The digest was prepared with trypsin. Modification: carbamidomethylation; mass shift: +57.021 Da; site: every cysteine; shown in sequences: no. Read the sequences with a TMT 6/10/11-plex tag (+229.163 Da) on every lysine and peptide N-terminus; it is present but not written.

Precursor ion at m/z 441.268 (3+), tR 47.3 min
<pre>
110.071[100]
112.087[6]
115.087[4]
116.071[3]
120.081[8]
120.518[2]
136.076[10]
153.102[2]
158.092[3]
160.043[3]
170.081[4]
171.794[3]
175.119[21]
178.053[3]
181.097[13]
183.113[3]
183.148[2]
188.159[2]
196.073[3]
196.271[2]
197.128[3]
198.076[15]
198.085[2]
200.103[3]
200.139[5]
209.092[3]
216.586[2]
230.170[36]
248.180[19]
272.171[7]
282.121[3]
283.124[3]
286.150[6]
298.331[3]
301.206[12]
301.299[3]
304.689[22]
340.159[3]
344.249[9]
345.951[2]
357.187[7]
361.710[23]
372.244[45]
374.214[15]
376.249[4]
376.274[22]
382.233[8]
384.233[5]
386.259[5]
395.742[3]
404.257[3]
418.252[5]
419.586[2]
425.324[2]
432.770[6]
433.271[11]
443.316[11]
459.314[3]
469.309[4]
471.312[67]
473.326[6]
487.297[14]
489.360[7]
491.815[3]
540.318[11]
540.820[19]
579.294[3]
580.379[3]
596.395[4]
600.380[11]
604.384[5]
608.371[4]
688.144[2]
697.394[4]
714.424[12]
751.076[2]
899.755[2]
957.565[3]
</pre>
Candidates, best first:
* AAVHNLLAQR (99%)
PTMs: only the fixed ones | Calculated mass: 1320.7829 Da | Intensity explained: 61% | Order not shown by the fragments: A8-Q9
Assigned peaks: y1 at 175.119, y3 at 374.214, y4 at 487.297, y5 at 600.380, y6 at 714.424, b1 at 301.206, b2 at 372.244, b3 at 471.312, b4 at 608.371, b4^2 at 304.689, b5^2 at 361.710, b6^2 at 418.252, y1-17 at 158.092, y2-17 at 286.150, y3-17 at 357.187, y6-17 at 697.394, a2 at 344.249, a3 at 443.316, a4 at 580.379, AQ internal at 200.103, H immonium at 110.071, R-17 immonium at 112.087, intact tag at 230.170